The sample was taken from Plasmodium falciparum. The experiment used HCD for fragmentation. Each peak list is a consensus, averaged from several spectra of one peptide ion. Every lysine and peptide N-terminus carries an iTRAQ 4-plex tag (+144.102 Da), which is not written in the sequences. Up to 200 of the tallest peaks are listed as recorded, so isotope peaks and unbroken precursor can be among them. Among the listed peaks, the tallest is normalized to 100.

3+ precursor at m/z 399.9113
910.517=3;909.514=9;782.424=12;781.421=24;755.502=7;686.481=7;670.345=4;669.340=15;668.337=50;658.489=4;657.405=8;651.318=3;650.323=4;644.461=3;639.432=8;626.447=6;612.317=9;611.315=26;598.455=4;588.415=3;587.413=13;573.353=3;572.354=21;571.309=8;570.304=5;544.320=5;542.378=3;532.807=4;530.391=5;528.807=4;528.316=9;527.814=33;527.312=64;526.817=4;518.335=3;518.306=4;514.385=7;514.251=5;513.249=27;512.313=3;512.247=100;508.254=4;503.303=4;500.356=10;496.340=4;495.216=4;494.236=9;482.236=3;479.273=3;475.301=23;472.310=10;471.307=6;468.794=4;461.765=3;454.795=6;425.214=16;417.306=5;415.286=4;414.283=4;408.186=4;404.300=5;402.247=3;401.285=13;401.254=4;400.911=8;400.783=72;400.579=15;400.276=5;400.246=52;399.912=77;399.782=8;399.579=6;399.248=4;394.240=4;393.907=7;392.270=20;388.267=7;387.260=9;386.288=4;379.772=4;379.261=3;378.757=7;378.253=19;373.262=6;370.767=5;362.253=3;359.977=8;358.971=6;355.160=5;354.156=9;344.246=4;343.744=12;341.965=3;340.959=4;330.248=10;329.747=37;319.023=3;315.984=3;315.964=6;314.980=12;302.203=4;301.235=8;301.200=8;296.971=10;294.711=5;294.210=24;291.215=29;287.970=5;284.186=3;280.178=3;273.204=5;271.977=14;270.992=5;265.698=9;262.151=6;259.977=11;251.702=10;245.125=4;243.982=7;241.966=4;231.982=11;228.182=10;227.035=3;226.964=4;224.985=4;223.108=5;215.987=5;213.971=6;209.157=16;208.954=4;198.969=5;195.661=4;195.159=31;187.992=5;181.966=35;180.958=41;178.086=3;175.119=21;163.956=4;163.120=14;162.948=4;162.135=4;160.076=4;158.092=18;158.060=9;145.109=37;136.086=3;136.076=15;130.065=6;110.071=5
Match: KLGVSYSR
Assignment confidence: confident
Share of listed intensity explained: 44% | Backbone bonds with an ion: 7 of 7 | Residues the ladder does not order: none
Peaks accounted for:
175.12 y1
262.15 y2
425.21 y3
512.25 y4
611.32 y5
668.34 y6
781.42 y7
417.31 b1
209.16 b1++
530.39 b2
265.70 b2++
587.41 b3
294.21 b3++
686.48 b4
343.74 b4++
387.26 b5++
468.79 b6++
512.31 b7++
158.09 y1-NH3
245.13 y2-NH3
408.19 y3-NH3
494.24 y4-H2O
495.22 y4-NH3
650.32 y6-H2O
755.50 b5-H2O
378.25 b5-H2O++
503.30 b7-H2O++
658.49 a4
393.91 p-H2O+++
399.91 p+++
136.08 imm Y
145.11 tag ion
294.71 b3++ M+1
344.25 b4++ M+1
378.76 b5-H2O++ M+1
379.26 b5-H2O++ M+2
394.24 p-H2O+++ M+1
400.25 p+++ M+1
400.58 p+++ M+2
400.91 p+++ M+3
513.25 y4 M+1
514.25 y4 M+2
588.42 b3 M+1
612.32 y5 M+1
651.32 y6-H2O M+1
669.34 y6 M+1
670.35 y6 M+2
782.42 y7 M+1